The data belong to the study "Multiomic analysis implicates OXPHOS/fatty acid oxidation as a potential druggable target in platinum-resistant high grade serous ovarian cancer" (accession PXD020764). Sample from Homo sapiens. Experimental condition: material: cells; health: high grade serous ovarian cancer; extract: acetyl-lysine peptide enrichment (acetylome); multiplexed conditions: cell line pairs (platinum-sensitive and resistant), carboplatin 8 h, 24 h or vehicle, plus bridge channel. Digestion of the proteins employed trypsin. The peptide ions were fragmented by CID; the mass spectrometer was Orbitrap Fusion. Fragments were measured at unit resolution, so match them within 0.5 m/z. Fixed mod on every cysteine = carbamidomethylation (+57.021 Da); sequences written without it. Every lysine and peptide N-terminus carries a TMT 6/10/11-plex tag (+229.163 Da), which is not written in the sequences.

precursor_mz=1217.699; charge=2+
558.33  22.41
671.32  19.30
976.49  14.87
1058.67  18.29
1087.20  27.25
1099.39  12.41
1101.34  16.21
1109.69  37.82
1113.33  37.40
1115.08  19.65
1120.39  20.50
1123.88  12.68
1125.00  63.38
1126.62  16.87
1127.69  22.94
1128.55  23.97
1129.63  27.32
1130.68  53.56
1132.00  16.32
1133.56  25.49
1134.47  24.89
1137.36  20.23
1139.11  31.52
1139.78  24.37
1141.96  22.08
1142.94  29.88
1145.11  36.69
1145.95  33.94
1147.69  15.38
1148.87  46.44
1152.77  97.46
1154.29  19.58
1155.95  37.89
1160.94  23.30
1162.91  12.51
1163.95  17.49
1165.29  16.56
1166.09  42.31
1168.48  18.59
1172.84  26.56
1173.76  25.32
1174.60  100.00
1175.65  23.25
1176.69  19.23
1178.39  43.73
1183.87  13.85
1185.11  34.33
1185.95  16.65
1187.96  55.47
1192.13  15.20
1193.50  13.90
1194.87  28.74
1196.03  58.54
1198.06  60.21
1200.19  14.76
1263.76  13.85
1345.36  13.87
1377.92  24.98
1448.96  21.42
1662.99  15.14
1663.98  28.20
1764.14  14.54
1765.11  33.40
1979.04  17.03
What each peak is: b3+ 558.33 | b4+ 671.32 | y8+ 976.49 | b9+ 1058.67 | b10-H2O+ 1127.69 | b10-NH3+ 1128.55 | y16+ 1662.99 | y17+ 1764.14
ID: QVTITGSAASISLAQYLINVR [high]
Formula: C105[13C]4H185N28[15N]O33; Intensity explained: 8%; Bond coverage: 5 of 20; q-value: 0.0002; Species: Homo sapiens; Neutral mass: 2433.383 Da; Stretches of unproven order: Q1-T3, G6-A9, S10-L13, A14-R21